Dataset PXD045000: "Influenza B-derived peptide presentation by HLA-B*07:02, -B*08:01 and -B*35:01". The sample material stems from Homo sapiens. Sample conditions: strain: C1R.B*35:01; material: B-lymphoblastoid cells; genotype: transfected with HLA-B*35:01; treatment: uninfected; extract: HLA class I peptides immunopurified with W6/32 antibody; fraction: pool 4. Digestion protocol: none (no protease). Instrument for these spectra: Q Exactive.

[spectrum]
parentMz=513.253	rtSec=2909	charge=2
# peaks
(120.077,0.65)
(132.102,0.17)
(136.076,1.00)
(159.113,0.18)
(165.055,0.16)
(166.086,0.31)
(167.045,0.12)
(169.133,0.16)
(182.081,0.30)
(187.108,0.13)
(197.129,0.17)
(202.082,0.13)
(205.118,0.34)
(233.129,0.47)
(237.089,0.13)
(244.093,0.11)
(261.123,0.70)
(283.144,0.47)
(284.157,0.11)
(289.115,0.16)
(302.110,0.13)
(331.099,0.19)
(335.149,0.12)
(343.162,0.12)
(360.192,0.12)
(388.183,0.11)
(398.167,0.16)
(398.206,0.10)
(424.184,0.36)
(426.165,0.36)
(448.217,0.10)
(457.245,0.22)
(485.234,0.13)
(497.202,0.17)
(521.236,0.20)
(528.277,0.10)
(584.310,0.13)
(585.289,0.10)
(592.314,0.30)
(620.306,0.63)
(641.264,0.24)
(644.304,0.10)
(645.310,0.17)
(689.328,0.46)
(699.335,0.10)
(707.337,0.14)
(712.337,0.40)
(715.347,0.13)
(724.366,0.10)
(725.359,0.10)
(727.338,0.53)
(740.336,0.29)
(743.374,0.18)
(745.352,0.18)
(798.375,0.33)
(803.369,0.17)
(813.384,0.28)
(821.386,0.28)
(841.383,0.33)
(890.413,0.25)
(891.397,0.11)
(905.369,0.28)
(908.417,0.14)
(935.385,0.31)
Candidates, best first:
* YPYPVSNSV (0.50)
* PYYPVSNSV (0.45)
Measured neutral mass: 1024.491 Da
Explained peaks for the leading candidate: 136.08 (imm Y); 187.11 (y2-H2O); 205.12 (y2); 233.13 (a2); 261.12 (b2); 289.12 (internal SNS); 360.19 (internal YPV); 388.18 (y4-H2O); 424.18 (b3); 457.25 (internal PYPV); 485.23 (internal PVSNS); 521.24 (b4); 584.31 (y6-H2O); 585.29 (y6-NH3); 592.31 (a5); 620.31 (b5); 689.33 (b6-H2O); 707.34 (b6); 803.37 (b7-H2O); 821.39 (b7); 890.41 (b8-H2O); 891.40 (b8-NH3); 908.42 (b8)